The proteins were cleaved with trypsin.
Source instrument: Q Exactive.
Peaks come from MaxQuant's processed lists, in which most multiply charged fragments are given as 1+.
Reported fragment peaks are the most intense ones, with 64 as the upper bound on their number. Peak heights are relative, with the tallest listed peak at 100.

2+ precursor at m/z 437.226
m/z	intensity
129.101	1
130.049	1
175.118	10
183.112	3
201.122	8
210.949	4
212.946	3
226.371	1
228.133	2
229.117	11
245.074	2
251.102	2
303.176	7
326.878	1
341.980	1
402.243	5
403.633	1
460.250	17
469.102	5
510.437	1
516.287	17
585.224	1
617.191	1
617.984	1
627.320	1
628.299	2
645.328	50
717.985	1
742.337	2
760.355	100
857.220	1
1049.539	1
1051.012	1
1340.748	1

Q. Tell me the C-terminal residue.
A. That is arginine (R).

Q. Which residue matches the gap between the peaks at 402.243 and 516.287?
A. gap=114.044; residue=asparagine (N); residue mass=114.043

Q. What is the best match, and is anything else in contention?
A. IDENVQR, 0.99

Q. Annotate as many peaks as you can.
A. y6 at 760.355, y5 at 645.328, y4 at 516.287, b2 at 229.117, y1 at 175.118, a2 at 201.122, y2 at 303.176, y3 at 402.243, y6-H2O at 742.337, y5-NH3 at 628.299, internal DE at 245.074, internal VQ at 228.133, y5-H2O at 627.320

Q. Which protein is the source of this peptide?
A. Serine/threonine-protein kinase SRK2I (SRK2I, Q39193), residues 59 to 65 (other genes whose proteins hold it: 5).

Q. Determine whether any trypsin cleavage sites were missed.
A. Count: 0.

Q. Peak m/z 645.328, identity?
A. m/z 645.328 is assigned as y5, that is, the last 5 residues (ENVQR), charge 1+.

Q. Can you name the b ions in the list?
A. b2.